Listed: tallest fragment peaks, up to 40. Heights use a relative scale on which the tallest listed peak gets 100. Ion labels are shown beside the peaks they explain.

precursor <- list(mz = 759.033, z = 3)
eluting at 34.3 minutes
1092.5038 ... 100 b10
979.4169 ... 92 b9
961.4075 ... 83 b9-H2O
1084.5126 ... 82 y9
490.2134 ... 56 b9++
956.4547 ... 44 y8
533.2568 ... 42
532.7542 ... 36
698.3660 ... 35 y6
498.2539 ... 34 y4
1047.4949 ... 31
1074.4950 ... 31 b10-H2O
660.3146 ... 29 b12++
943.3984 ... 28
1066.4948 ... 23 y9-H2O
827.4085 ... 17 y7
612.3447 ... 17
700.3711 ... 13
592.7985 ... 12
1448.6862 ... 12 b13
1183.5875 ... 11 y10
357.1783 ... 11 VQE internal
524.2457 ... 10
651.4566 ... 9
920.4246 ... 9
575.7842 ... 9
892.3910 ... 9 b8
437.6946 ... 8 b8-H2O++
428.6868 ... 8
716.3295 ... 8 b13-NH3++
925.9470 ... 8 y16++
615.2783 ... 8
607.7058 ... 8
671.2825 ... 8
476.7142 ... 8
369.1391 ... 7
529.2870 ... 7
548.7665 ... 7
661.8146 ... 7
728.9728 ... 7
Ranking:
1) SLSHHNDTSLVQEESITYSK	high, 90%
PTMs: none
Formula: C96H151N27O37
Bond coverage: 9 of 19
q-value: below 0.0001
Precursor neutral mass: 2274.077 Da

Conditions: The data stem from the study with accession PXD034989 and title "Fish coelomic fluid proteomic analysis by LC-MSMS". Proteins were proteolysed with trypsin. Data were collected on timsTOF Pro.